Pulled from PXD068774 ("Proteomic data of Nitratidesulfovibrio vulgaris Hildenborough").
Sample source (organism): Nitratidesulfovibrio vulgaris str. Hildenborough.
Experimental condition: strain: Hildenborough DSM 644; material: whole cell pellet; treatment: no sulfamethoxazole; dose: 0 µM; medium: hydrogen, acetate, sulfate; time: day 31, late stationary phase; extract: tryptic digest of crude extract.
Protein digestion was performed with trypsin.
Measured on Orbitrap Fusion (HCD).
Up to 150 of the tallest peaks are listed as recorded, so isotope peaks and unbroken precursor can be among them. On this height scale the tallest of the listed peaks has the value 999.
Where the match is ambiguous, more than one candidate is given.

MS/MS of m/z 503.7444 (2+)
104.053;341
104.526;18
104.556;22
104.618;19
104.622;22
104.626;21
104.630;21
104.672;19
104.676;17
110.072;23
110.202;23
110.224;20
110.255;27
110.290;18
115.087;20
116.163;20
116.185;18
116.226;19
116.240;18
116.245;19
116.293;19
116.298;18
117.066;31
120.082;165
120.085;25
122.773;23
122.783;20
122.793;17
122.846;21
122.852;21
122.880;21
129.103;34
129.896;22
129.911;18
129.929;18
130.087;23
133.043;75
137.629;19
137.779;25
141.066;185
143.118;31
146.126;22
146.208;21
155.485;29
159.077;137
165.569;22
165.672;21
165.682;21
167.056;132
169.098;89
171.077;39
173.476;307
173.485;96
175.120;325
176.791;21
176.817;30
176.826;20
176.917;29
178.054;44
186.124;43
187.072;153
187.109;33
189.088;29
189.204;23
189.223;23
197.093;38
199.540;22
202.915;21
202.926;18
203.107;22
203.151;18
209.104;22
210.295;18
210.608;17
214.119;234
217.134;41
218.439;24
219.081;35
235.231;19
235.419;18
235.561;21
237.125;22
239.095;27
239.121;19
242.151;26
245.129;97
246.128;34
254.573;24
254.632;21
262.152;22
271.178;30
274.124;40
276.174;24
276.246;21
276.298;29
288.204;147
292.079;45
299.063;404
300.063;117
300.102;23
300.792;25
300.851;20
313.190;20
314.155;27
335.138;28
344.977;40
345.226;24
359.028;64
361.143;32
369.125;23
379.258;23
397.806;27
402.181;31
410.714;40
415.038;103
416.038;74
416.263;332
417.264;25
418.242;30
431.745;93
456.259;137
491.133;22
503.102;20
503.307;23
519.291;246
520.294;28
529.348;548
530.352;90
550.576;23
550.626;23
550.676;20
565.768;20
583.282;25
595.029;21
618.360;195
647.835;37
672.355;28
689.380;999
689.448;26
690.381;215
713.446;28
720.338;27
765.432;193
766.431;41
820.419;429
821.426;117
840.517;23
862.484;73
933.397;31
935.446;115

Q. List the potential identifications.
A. ADMC(+57.02)LQIR (confidence 0.99)

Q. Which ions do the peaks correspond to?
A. 689.380 y5+; 529.348 y4+; 820.419 y6+; 104.053 immonium M; 416.263 y3+; 175.120 y1+; 690.381 y5+ M+1; 187.072 b2+; 288.204 y2+; 159.077 a2+; 821.426 y6+ M+1; 935.446 y7+; 530.352 y4+ M+1; 133.043 immonium C(cam); 292.079 MC(+57.02) internal; 410.714 y6++; 274.124 C(+57.02)L internal; 246.128 C(+57.02)L-CO internal; 402.181 C(+57.02)LQ internal; 271.178 y2-NH3+; 672.355 y5-NH3+; 242.151 LQ internal; 417.264 y3+ M+1; 300.102 b3-H2O+

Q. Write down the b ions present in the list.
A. b2.

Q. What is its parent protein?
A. Methylenetetrahydrofolate reductase (metF, Q72DD2), residues 278 to 285.

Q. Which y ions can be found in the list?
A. y1, y2, y3, y4, y5, y6 and y7.